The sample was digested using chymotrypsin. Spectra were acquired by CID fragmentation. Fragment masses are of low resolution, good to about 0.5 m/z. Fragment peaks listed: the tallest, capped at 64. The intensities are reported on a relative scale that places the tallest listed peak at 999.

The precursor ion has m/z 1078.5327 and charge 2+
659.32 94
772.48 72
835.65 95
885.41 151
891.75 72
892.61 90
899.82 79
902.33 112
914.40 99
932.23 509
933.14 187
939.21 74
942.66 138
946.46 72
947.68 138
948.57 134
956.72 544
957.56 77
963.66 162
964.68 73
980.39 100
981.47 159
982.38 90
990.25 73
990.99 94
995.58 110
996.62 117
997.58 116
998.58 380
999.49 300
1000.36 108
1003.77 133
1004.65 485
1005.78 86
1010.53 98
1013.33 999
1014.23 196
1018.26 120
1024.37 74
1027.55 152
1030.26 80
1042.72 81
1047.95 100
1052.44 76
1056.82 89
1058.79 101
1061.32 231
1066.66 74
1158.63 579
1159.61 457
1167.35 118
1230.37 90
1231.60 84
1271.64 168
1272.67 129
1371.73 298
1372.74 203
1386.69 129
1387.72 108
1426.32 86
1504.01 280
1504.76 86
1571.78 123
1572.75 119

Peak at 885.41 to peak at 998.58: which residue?
Gap of 113.17 observed, consistent with residue mass 113.08 for leucine or isoleucine (L/I).

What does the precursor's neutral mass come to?
Take the m/z, subtract 1.00728, multiply what remains by 2, and you get 2155.051 Da.

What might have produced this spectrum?
LEDQVNADLPC[Carbamidomethyl]EIEREIL (firm)

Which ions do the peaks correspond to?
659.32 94 y5
772.48 72 y6
835.65 95 unknown
885.41 151 b8
891.75 72 unknown
892.61 90 unknown
899.82 79 y15(2+)
902.33 112 unknown
914.40 99 unknown
932.23 509 unknown
933.14 187 unknown
939.21 74 unknown
942.66 138 unknown
946.46 72 unknown
947.68 138 unknown
948.57 134 unknown
956.72 544 b16(2+)
957.56 77 unknown
963.66 162 unknown
964.68 73 unknown
980.39 100 b9-H2O
981.47 159 b9-NH3
982.38 90 b9-NH3 M+1
990.25 73 unknown
990.99 94 unknown
995.58 110 unknown
996.62 117 unknown
997.58 116 unknown
998.58 380 b9
999.49 300 b9 M+1
1000.36 108 unknown
1003.77 133 unknown
1004.65 485 unknown
1005.78 86 unknown
1010.53 98 unknown
1013.33 999 b17(2+) or y17-H2O(2+)
1014.23 196 unknown
1018.26 120 unknown
1024.37 74 unknown
1027.55 152 unknown
1030.26 80 unknown
1042.72 81 unknown
1047.95 100 unknown
1052.44 76 unknown
1056.82 89 unknown
1058.79 101 unknown
1061.32 231 unknown
1066.66 74 unknown
1158.63 579 y9
1159.61 457 y9 M+1
1167.35 118 unknown
1230.37 90 unknown
1231.60 84 unknown
1271.64 168 y10
1272.67 129 y10 M+1
1371.73 298 unknown
1372.74 203 unknown
1386.69 129 y11
1387.72 108 y11 M+1
1426.32 86 unknown
1504.01 280 unknown
1504.76 86 unknown
1571.78 123 y13
1572.75 119 y13 M+1

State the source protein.
Phosphoenolpyruvate carboxykinase, cytosolic [GTP] (PCK1, P35558), residues 596 to 613.